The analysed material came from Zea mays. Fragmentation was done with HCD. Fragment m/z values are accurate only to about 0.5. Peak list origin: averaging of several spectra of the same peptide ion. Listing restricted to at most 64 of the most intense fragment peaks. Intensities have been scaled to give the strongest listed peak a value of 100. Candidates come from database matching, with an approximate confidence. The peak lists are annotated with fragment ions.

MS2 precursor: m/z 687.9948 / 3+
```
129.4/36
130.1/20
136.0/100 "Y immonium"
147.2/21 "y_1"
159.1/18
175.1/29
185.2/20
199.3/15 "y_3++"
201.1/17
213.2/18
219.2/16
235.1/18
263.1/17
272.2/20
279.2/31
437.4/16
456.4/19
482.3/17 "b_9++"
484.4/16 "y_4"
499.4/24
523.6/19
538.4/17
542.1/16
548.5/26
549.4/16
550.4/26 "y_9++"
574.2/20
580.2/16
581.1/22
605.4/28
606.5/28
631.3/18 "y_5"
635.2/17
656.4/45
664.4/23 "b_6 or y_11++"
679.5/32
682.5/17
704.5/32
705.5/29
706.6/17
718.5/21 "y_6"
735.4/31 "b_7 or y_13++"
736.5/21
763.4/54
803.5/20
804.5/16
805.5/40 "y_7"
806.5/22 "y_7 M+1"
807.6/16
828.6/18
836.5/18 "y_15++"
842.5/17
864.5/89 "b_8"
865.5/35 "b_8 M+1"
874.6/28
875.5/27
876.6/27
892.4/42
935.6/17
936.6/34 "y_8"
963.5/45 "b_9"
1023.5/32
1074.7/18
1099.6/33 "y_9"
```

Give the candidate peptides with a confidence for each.
#1 RAYDSAAEVYMSSFSHIK (confidence 99%)